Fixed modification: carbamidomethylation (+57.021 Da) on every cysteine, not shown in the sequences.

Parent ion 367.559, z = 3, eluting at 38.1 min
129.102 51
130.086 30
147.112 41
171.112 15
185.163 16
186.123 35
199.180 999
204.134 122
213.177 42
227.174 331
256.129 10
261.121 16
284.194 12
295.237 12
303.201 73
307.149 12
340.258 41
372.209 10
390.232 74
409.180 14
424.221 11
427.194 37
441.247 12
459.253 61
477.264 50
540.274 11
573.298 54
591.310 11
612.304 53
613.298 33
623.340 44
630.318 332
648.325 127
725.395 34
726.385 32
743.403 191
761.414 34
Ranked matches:
* LLLIGNSSVGK	very weak
* LLIIGNSSVGK	very weak
* ILIIGNSSVGK	very weak
I/L variants: identical fragment masses.
Matched peaks for the leading candidate: y1-18 at 129.102, y1-17 at 130.086, y1 at 147.112, IG internal at 171.112, y2-18 at 186.123, a2 at 199.180, y2 at 204.134, b2 at 227.174, LIG internal at 284.194, y3 at 303.201, b3 at 340.258, y8-18^2 at 372.209, y4 at 390.232, y5-18 at 459.253, y5 at 477.264, y6-18 at 573.298, y6 at 591.310, y7-18 at 630.318, y7 at 648.325, y8-18 at 743.403, y8 at 761.414

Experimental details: Source species: Homo sapiens. Enzyme used for proteolysis: trypsin. Fragmentation used: HCD.